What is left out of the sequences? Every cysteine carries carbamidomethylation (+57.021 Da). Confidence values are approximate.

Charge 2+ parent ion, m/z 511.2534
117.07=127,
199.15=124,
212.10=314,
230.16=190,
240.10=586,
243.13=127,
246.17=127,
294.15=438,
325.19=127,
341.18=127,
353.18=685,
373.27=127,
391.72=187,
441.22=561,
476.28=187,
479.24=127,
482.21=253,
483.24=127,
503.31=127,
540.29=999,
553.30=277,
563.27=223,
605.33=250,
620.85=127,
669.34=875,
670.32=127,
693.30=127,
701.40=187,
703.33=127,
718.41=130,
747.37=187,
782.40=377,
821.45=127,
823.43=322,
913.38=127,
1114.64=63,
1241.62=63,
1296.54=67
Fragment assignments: 294.15 -> y2 +M(ox)K; 441.22 -> y3 +F; 540.29 -> y4 +V; 669.34 -> y5 +E; 782.40 -> y6 +L; 391.72 -> y6(2+); 240.10 -> b2 +(pyro)-QQ; 353.18 -> b3 +L; 563.27 -> b5-H2O; 212.10 -> a2; 325.19 -> a3
Peptide: (pyro)-QQLEVFM(ox)K
Match probability: 99%
Other possibilities: none close
Modified residues: cyclisation to pyroglutamate on the N-terminus and oxidation on M7
Calculated mass: 1020.4950 Da
Precursor mass error: -2.7 ppm
Observed mass: 1020.492 Da

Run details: The digestion used trypsin.